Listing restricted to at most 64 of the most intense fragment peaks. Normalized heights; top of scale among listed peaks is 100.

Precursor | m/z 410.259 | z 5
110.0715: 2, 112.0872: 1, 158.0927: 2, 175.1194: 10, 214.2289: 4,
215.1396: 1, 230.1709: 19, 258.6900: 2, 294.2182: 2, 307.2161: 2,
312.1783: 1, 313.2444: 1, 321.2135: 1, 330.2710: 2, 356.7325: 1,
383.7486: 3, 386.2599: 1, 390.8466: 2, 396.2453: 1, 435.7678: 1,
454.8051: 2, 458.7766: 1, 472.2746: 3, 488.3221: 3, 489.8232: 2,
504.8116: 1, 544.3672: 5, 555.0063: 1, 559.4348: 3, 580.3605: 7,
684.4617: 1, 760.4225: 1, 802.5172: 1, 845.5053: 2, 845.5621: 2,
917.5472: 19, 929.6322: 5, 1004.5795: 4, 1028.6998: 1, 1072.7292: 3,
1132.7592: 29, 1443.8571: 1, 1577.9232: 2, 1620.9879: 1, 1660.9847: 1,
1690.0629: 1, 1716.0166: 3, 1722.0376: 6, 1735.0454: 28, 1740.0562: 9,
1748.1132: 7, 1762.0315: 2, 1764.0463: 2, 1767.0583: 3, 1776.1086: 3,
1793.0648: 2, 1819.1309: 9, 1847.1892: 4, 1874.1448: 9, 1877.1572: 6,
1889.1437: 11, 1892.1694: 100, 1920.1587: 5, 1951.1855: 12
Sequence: (tmt)-K(tmt)K(tmt)EESEK(tmt)PR
Confidence: strong, 90%
Monoisotopic mass: 2046.2609 Da
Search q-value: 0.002
Protein: Chromobox protein homolog 1 (CBX1, P83916)
Residues: 103-111
Peak annotations: intact tag = 230.1709 | y(1) = 175.1194 | a(7) = 1748.1132 | a(1) = 559.4348 | b(7) = 1776.1086 | y(5) = 845.5053 | b(1)^2+ = 294.2182 | y(1)-NH3 = 158.0927 | immonium R-NH3 = 112.0872

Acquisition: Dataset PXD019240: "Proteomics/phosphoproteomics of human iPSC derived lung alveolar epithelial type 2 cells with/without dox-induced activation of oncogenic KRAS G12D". Taxonomy: Homo sapiens. Conditions of this sample: strain: iPSC line with NKX2-1 GFP and SFTPC tdTomato reporters; material: iPSC-derived alveolar epithelial type 2 cells; genotype: doxycycline-inducible KRAS G12D in AAVS1; extract: whole proteome; tmt mix: doxycycline vs vehicle. Digested with trypsin. Acquired on Q Exactive HF-X. Fragments with a clear isotope pattern were recalculated as singly charged ions.